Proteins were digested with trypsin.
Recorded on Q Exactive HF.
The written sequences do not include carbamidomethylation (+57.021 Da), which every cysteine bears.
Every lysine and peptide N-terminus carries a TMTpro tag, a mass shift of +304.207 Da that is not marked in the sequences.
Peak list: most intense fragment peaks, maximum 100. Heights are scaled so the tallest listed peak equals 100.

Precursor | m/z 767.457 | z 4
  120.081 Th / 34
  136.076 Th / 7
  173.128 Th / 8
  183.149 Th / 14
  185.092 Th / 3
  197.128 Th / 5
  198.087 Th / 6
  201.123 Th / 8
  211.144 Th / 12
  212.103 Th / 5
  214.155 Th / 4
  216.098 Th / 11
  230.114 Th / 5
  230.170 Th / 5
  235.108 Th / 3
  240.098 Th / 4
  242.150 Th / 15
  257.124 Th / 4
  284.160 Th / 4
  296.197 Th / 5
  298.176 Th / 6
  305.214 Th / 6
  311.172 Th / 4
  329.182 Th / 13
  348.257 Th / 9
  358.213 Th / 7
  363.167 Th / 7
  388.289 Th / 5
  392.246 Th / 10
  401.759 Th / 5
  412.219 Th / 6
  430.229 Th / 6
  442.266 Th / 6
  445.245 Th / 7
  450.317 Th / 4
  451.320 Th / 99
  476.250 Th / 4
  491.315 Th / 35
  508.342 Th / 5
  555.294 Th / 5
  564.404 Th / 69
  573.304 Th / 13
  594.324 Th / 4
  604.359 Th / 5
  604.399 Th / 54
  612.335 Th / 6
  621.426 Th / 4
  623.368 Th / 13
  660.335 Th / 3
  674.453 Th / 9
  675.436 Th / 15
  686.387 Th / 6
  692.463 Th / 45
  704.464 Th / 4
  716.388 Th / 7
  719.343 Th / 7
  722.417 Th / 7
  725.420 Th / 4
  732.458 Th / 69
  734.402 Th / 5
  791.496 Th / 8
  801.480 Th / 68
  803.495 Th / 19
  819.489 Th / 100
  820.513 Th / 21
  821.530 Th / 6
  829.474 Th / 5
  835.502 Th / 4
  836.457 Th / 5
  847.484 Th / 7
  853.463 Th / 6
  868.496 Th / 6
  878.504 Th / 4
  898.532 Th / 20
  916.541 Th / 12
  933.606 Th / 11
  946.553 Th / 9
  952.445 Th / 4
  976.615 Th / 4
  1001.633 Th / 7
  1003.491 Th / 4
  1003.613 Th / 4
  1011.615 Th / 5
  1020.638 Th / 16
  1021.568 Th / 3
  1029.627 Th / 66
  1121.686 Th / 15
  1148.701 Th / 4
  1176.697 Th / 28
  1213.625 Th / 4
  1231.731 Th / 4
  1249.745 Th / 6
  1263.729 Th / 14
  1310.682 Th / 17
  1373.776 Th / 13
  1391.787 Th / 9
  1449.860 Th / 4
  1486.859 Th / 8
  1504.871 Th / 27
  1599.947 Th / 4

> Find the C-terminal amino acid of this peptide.
Lysine, written K.

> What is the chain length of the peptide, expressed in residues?
22 residues.

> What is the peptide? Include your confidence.
SVLQSPLFSQILSLQTSLQQLK
Reliability: very high

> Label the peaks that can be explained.
b5: 819.489
y1: 451.320
b4: 732.458
y2: 564.404
b5-H2O: 801.480
b7: 1029.627
b3: 604.399
y3: 692.463
b2: 491.315
imm F: 120.081
b8: 1176.697
b11: 1504.871
b6-H2O: 898.532
y4-NH3: 803.495
y6: 1020.638
LQ internal: 242.150
y7: 1121.686
y3-NH3: 675.436
b9: 1263.729
PL-CO internal: 183.149
LQS internal: 329.182
PLFSQ internal: 573.304
b10-H2O: 1373.776
PL internal: 211.144
b6: 916.541
QS internal: 216.098
y5: 933.606
b1: 392.246
y3-H2O: 674.453
b10: 1391.787
b11-H2O: 1486.859
LS internal: 201.123
LS-CO internal: 173.128
a5: 791.496
a7: 1001.633
FSQ internal: 363.167
PLF internal: 358.213
SPLF internal: 445.245
y8: 1249.745
SPL internal: 298.176
SLQT internal: 430.229
QS-H2O internal: 198.087
whole tag: 305.214
PLFSQI internal: 686.387
SQIL internal: 442.266
QT-H2O internal: 212.103
b7-H2O: 1011.615
QT internal: 230.114
a4: 704.464
LFSQ internal: 476.250
a8: 1148.701
QQ internal: 257.124
LQ-CO internal: 214.155
y10: 1449.860
LQS-H2O internal: 311.172
y8-H2O: 1231.731
b12-H2O: 1599.947
y6-NH3: 1003.613
SP internal: 185.092
FS internal: 235.108

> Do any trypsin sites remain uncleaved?
Missed sites: 0.

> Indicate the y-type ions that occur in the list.
y1, y2, y3, y5, y6, y7, y8 and y10.

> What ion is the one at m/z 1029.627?
The signal at m/z 1029.627 is annotated b7: the first 7 residues (SVLQSPL), charge 1+.

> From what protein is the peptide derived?
Multiple PDZ domain protein (Mpdz, O55164), residues 38 to 59.